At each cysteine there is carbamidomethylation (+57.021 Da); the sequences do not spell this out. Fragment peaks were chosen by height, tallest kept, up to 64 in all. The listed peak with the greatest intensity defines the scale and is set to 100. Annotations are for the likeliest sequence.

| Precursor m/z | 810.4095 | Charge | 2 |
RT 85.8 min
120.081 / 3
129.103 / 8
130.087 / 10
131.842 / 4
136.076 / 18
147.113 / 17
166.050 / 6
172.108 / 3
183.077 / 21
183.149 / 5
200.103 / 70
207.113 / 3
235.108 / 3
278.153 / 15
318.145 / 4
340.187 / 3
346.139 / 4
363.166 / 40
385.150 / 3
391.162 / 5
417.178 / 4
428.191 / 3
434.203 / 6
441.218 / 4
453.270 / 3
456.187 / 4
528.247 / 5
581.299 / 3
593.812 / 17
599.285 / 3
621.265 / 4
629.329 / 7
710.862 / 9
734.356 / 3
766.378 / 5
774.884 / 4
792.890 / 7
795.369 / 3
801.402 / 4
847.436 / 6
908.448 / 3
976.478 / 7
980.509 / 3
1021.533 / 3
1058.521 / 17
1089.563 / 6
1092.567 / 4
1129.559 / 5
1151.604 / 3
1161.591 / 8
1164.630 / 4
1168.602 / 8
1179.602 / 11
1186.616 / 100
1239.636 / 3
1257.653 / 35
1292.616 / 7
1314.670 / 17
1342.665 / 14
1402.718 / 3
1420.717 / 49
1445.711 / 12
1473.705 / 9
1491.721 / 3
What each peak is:
* 147.113 = y1 +K
* 278.153 = y2 +M
* 441.218 = y3 +Y
* 528.247 = y4 +S
* 599.285 = y5 +A
* 976.478 = y8 +E(na)LI
* 1089.563 = y9 +I
* 1186.616 = y10 +P
* 593.812 = y10^2
* 1257.653 = y11 +A
* 629.329 = y11^2
* 1420.717 = y12 +Y
* 710.862 = y12^2
* 774.884 = y13^2 +Q
* 200.103 = b2 +AQ
* 363.166 = b3 +Y
* 434.203 = b4 +A
* 795.369 = b7 +PIE(na)
* 908.448 = b8 +L
* 1021.533 = b9 +I
* 1092.567 = b10 +A
* 1179.602 = b11 +S
* 1342.665 = b12 +Y
* 1473.705 = b13 +M
* 129.103 = y1-H2O
* 130.087 = y1-NH3
* 1168.602 = y10-H2O
* 1239.636 = y11-H2O
* 1402.718 = y12-H2O
* 766.378 = y13-NH3^2
* 183.077 = b2-NH3
* 346.139 = b3-NH3
* 417.178 = b4-NH3
* 1161.591 = b11-H2O
* 172.108 = a2
* 1151.604 = a11
* 1314.670 = a12
* 1445.711 = a13
* 801.402 = prec-H2O^2
* 207.113 = int. YA-CO
* 235.108 = int. YA
* 136.076 = imm(Y)
Best hit: AQYAPIELIASYMK plus a sodium ion in place of a proton (+21.982 Da), site not determined
Conf.: high, 90%
Protein: Putative immunoreactive 43 kDa antigen PG32 (PBR_2501, D8DZE1)
Position in protein: 288-301
Taxon: Segatella baroniae

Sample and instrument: In terms of species, the sample is from Segatella baroniae B14. Prevotella bryantii B14 was grown anaerobically with or without monensin (ethanol vehicle control) and sampled over 72 h for label-free proteomics. The design compares monensin-treated and control cultures across time points, with triplicate cultures. The sample: strain: B14; material: cells; medium: M2-B. Enzymatic digestion was performed using trypsin. Measured on Q Exactive HF (HCD).